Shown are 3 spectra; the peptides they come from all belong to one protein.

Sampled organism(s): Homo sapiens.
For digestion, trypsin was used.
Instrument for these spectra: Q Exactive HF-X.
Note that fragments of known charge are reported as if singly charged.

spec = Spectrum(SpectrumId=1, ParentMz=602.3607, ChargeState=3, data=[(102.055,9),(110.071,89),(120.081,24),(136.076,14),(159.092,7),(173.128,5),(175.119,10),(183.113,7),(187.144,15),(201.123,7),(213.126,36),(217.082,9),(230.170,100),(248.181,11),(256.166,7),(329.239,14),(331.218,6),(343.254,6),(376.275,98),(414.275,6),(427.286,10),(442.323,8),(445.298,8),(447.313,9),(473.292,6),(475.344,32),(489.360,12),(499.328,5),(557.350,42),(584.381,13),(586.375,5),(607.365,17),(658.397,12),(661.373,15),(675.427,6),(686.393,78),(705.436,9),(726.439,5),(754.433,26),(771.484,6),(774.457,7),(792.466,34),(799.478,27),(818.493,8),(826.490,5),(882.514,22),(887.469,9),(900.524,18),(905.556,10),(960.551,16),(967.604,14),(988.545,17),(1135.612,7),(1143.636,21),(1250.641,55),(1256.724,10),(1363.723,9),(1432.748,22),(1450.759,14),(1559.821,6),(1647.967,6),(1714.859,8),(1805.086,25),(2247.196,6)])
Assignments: 705.436 [y4], 792.466 [y5 +S], 905.556 [y6 +L], 329.239 [b1 +(tmt)-V], 442.323 [b2 +L], 557.350 [b3 +D], 686.393 [b4 +E], 799.478 [b5 +L], 900.524 [b6 +T], 774.457 [y5-H2O], 882.514 [b6-H2O], 658.397 [a4], 771.484 [a5], 661.373 [internal SK(tmt)TD], 102.055 [E immonium], 230.170 [cleaved tag]
Suggested sequence: (tmt)-VLDELTLSK(tmt)TDL
Assignment confidence: 99%
Other contenders: none found

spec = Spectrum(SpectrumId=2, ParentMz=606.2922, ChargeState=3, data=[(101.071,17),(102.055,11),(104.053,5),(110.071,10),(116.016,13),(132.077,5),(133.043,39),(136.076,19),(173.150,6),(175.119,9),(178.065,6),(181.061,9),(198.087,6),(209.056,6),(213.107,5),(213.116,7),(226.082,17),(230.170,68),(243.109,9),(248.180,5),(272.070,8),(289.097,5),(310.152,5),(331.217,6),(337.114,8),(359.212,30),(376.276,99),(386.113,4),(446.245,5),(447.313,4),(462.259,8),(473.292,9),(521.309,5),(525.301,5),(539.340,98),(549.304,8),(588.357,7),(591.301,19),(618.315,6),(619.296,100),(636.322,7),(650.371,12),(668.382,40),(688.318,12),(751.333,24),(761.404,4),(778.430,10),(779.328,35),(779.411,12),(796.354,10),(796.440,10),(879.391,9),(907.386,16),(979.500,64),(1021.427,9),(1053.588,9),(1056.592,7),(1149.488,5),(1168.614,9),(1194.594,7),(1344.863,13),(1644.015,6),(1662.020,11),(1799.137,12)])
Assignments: 376.276 [y1 +K(tmt)], 539.340 [y2 +Y], 668.382 [y3 +E], 796.440 [y4 +Q], 359.212 [b1 +(tmt)-E], 619.296 [b3 +ME], 779.328 [b4 +C(cam)], 907.386 [b5 +Q], 1021.427 [b6 +N], 1149.488 [b7 +Q], 650.371 [y3-H2O], 778.430 [y4-H2O], 779.411 [y4-NH3], 331.217 [a1], 462.259 [a2], 591.301 [a3], 751.333 [a4], 879.391 [a5], 243.109 [internal QN], 289.097 [internal C(cam)Q], 101.071 [Q immonium], 102.055 [E immonium], 104.053 [M immonium], 133.043 [C(cam) immonium], 136.076 [Y immonium], 230.170 [cleaved tag]
Suggested sequence: (tmt)-EMEC(cam)QNQEYK(tmt)
Assignment confidence: 99%
Other contenders: none found

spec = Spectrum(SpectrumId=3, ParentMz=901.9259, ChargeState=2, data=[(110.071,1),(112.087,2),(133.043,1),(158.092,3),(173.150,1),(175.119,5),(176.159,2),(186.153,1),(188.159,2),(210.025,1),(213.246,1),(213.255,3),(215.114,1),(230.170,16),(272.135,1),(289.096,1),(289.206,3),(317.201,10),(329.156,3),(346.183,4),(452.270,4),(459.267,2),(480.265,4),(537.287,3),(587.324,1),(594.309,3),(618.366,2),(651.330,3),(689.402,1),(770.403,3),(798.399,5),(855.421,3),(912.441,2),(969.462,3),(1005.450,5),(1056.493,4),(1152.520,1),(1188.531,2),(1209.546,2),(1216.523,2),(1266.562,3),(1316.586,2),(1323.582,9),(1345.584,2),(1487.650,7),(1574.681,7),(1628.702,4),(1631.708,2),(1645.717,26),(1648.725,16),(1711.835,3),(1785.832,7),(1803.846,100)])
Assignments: 175.119 [y1 +R], 346.183 [y4 +GGG], 459.267 [y5 +L], 587.324 [y6 +Q], 1005.450 [y11], 1152.520 [y12 +F], 1209.546 [y13 +G], 1266.562 [y14 +G], 1323.582 [y15 +G], 317.201 [b1 +(tmt)-S], 480.265 [b2 +Y], 537.287 [b3 +G], 594.309 [b4 +G], 651.330 [b5 +G], 798.399 [b6 +F], 855.421 [b7 +G], 912.441 [b8 +G], 969.462 [b9 +G], 1056.493 [b10 +S], 1216.523 [b11 +C(cam)], 158.092 [y1-NH3], 215.114 [y2-NH3], 272.135 [y3-NH3], 329.156 [y4-NH3], 289.206 [a1], 452.270 [a2], 770.403 [a6], 1188.531 [a11], 112.087 [R-NH3 immonium], 133.043 [C(cam) immonium], 230.170 [cleaved tag]
Suggested sequence: (tmt)-SYGGGFGGGSC(cam)QLGGGR
Assignment confidence: 99%
Other contenders: none found

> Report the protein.
Keratin, type I cytoskeletal 13 (KRT13, P13646).

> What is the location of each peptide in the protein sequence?
SYGGGFGGGSCQLGGGR (11-27), VLDELTLSKTDL (214-225), EMECQNQEYK (380-389).

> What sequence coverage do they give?
They account for 39 of the protein's 458 residues (9%).